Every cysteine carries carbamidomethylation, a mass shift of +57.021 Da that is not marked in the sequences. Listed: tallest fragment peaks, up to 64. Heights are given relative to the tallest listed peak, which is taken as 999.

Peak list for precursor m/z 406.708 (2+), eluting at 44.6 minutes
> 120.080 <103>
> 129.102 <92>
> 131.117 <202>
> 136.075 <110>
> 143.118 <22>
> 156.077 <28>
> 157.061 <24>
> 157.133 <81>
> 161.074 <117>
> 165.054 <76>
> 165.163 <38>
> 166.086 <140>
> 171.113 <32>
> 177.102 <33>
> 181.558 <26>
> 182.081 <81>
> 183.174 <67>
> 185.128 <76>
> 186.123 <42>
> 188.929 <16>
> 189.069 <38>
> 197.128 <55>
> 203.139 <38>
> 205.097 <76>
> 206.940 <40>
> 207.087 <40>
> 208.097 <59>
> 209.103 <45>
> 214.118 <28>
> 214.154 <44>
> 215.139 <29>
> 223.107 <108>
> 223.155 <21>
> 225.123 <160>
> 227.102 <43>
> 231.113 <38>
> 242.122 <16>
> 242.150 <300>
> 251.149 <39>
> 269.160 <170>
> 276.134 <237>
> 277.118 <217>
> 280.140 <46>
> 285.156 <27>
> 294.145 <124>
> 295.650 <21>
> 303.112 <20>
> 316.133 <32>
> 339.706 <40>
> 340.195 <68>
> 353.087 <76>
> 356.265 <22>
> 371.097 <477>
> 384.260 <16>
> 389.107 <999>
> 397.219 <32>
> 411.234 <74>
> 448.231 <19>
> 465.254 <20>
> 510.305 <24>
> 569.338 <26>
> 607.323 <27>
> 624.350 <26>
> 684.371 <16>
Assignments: {"a_2": 161.074, "b_2": 189.069, "y_2-18": 251.149, "y_2": 269.160, "b_3": 303.112, "y_3": 340.195, "y_4": 411.234, "y_5": 510.305, "y_6-17": 607.323, "y_6": 624.350}
Proposed peptide: GMNVAAHL
Confidence in the match: 0.90
Mods: none | Formula: C34H57N11O10S | Bonds covered: 5 of 7 | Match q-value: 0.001 | Protein: U5 small nuclear ribonucleoprotein 200 kDa helicase (SNRNP200, O75643) | Residues: 1653-1660 | Taxon: Homo sapiens | Neutral mass: 811.401 Da

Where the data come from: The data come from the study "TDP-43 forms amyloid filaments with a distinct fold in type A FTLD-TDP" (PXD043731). Sample species: Homo sapiens. Protease: chymotrypsin. The instrument was Orbitrap Eclipse, and the fragmentation method was HCD.